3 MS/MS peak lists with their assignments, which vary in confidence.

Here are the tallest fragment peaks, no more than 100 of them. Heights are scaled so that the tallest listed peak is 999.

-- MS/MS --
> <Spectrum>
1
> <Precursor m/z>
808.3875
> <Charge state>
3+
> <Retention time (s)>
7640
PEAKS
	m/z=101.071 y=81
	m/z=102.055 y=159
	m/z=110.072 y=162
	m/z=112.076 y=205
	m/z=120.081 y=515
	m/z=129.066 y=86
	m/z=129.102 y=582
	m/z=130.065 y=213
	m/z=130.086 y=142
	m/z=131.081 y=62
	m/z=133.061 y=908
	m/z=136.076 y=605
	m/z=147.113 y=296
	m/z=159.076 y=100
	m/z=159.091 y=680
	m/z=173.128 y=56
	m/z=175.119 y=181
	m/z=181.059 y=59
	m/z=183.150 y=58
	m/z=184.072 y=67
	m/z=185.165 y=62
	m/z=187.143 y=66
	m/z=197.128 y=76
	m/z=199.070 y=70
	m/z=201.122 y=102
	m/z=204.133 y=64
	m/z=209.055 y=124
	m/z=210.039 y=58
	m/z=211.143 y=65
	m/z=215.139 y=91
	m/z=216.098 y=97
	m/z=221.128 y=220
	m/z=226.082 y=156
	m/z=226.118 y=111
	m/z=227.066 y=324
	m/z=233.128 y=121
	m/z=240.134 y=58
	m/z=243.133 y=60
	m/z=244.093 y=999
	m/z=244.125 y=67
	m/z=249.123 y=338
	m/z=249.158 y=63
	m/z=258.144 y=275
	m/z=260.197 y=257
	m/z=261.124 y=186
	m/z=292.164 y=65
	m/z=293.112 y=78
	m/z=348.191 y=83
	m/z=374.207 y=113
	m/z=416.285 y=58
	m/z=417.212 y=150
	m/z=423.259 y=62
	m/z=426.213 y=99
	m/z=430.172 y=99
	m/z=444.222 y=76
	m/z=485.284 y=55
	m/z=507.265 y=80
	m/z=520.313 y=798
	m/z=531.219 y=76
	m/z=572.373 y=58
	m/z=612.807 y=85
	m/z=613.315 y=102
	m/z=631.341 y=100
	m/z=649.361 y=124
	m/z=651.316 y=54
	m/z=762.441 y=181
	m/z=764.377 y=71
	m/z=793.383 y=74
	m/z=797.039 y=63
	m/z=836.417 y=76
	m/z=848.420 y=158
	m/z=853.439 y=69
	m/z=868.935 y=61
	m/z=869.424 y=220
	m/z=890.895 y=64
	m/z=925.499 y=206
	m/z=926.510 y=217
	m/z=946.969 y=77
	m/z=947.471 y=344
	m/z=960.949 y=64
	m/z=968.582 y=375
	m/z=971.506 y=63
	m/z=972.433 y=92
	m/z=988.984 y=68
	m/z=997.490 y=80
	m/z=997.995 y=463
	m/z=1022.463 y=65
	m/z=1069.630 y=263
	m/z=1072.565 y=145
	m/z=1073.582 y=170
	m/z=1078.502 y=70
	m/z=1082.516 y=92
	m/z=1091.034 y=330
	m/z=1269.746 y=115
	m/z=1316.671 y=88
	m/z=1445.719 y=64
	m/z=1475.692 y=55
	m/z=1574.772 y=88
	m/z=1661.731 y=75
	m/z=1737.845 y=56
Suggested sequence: DQWTK(fo)YEEDKFYLEPYLK (0.75); DQWTKYEEDK(fo)FYLEPYLK (0.15)
Peak annotations (best match): 147.113 = y1, 260.197 = y2, 423.259 = y3, 520.313 = y4, 649.361 = y5, 762.441 = y6, 925.499 = y7, 1072.565 = y8, 868.935 = y13^2, 946.969 = y14^2, 997.490 = y15^2, 244.093 = b2, 430.172 = b3, 531.219 = b4, 1661.731 = b12, 129.102 = y1-H2O, 130.086 = y1-NH3, 631.341 = y5-H2O, 988.984 = y15-NH3^2, 226.082 = b2-H2O, 227.066 = b2-NH3, 216.098 = a2, 374.207 = int(PYL), 426.213 = int(WTK(fo)-H2O), 444.222 = int(WTK(fo)), 101.071 = imm Q, 102.055 = imm E, 120.081 = imm F, 136.076 = imm Y, 159.091 = imm W, 926.510 = y7 iso1

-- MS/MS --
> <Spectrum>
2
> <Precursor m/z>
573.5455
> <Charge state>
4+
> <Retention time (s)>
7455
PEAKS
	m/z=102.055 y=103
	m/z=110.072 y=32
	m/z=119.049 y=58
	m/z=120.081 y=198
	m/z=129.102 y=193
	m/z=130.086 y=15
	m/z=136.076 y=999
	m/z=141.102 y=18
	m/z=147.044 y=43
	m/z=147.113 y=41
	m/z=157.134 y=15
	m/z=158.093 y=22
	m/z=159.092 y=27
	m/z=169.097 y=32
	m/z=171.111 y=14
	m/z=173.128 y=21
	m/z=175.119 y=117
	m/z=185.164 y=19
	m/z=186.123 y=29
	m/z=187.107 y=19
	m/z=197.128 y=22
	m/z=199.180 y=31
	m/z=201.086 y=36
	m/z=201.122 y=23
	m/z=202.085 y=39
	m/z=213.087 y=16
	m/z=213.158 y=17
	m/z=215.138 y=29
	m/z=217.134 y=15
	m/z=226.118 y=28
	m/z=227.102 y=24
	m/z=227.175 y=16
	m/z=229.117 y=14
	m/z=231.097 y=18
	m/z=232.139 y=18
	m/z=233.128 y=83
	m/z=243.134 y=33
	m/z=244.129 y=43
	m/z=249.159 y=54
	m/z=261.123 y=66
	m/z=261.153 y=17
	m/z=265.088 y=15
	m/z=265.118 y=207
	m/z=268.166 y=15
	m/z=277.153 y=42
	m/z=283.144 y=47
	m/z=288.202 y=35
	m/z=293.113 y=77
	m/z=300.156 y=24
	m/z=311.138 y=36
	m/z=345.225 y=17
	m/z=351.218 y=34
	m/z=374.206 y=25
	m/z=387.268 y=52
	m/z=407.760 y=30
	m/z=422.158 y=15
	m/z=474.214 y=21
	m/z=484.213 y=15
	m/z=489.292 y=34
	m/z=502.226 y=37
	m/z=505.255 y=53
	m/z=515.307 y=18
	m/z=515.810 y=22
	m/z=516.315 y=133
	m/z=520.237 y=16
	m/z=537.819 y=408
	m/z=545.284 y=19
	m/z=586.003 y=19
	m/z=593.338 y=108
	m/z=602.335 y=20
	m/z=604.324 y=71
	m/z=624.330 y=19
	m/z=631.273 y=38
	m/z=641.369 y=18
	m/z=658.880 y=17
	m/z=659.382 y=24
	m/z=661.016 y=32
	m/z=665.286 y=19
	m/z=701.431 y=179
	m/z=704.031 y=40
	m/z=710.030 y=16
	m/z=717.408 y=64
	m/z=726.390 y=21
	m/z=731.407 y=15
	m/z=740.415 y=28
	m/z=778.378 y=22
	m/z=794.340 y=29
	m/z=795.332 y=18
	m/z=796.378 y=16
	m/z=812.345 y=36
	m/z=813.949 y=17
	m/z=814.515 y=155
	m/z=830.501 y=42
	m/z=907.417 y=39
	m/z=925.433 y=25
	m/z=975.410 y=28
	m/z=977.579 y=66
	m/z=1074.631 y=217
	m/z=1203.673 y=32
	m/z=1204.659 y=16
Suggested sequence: YEEDKFYLEPYLK(cam)EVIR (0.90)
Modified residues: carbamidomethylation on K13; Theoretical neutral mass: 2290.1522 Da; Order not fixed by the main ion series: D4-K5
Peak annotations: 175.119 = y1, 288.202 = y2, 387.268 = y3, 516.315 = y4, 701.431 = y5, 351.218 = y5^2, 814.515 = y6, 407.760 = y6^2, 977.579 = y7, 489.292 = y7^2, 1074.631 = y8, 537.819 = y8^2, 1203.673 = y9, 602.335 = y9^2, 658.880 = y10^2, 740.415 = y11^2, 813.949 = y12^2, 710.030 = y16^3, 293.113 = b2, 422.158 = b3, 812.345 = b6, 975.410 = b7, 158.093 = y1-NH3, 593.338 = y9-H2O^2, 731.407 = y11-H2O^2, 794.340 = b6-H2O, 265.118 = a2, 185.164 = int(VI-CO), 201.122 = int(EV-CO), 213.158 = int(VI), 215.138 = int(LE-CO), 227.102 = int(EP), 229.117 = int(EV), 233.128 = int(PY-CO), 243.134 = int(LE), 244.129 = int(DK), 249.159 = int(YL-CO), 261.123 = int(PY), 277.153 = int(YL), 283.144 = int(FY-CO), 311.138 = int(FY), 374.206 = int(PYL), 520.237 = int(EDKF), 102.055 = imm E, 120.081 = imm F, 136.076 = imm Y, 659.382 = y10^2 iso1

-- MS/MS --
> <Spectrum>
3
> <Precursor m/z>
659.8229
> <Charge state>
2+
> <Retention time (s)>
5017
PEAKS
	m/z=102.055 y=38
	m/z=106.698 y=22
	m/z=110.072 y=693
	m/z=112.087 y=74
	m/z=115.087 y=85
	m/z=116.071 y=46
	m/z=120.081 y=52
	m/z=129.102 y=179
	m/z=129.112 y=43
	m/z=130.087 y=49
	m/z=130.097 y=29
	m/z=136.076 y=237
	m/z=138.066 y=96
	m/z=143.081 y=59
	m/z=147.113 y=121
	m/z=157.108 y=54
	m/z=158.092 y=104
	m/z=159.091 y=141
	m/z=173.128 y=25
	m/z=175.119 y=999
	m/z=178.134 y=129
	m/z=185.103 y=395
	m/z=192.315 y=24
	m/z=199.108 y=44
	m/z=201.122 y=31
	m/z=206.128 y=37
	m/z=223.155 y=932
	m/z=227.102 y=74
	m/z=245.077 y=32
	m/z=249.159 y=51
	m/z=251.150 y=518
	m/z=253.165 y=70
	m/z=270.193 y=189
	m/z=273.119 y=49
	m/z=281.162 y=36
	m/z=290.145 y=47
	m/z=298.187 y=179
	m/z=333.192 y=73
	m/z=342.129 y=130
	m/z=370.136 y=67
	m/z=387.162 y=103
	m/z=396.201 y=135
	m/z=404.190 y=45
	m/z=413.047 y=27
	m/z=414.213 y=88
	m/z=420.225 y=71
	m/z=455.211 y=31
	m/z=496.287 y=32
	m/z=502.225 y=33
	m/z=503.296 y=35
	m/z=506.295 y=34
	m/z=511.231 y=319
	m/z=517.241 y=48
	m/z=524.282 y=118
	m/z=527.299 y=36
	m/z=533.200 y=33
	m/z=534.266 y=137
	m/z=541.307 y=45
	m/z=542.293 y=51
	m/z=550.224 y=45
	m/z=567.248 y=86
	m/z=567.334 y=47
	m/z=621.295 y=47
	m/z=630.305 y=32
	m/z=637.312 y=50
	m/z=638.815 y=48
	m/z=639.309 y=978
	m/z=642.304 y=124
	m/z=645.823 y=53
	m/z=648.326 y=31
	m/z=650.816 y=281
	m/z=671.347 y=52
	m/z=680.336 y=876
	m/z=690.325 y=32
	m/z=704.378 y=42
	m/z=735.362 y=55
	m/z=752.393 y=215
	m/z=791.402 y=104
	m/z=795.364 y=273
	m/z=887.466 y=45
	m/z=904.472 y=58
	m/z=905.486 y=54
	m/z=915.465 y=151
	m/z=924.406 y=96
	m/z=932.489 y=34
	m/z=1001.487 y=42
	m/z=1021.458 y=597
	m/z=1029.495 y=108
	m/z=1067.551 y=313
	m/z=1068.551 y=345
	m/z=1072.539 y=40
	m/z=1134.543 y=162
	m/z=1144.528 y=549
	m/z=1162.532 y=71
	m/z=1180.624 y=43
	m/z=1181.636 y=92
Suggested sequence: (fo)-RLPEDLYNDR (0.85)
Modified residues: formylation on the N-terminus; Theoretical neutral mass: 1317.6313 Da; Order not fixed by the main ion series: none
Peak annotations: 175.119 = y1, 290.145 = y2, 404.190 = y3, 567.248 = y4, 680.336 = y5, 795.364 = y6, 924.406 = y7, 1021.458 = y8, 511.231 = y8^2, 1134.543 = y9, 185.103 = b1, 298.187 = b2, 524.282 = b4, 639.309 = b5, 752.393 = b6, 915.465 = b7, 1029.495 = b8, 1144.528 = b9, 158.092 = y1-NH3, 273.119 = y2-NH3, 387.162 = y3-NH3, 550.224 = y4-NH3, 502.225 = y8-H2O^2, 281.162 = b2-NH3, 621.295 = b5-H2O, 735.362 = b6-NH3, 157.108 = a1, 270.193 = a2, 496.287 = a4, 887.466 = a7, 650.816 = precursor-H2O^2, 199.108 = int(PE-CO), 227.102 = int(PE), 245.077 = int(ED), 342.129 = int(PED), 455.211 = int(LPED), 102.055 = imm E, 112.087 = imm R-NH3, 129.112 = imm R, 136.076 = imm Y

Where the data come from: Sample source (organism): Mus musculus. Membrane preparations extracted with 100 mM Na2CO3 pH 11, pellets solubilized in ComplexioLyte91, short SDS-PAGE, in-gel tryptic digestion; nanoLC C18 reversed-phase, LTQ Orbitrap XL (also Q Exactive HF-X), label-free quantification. The sample: genotype: wild type; material: heart; extract: integral membrane fraction (carbonate-extracted); time: adult. The protease here was trypsin.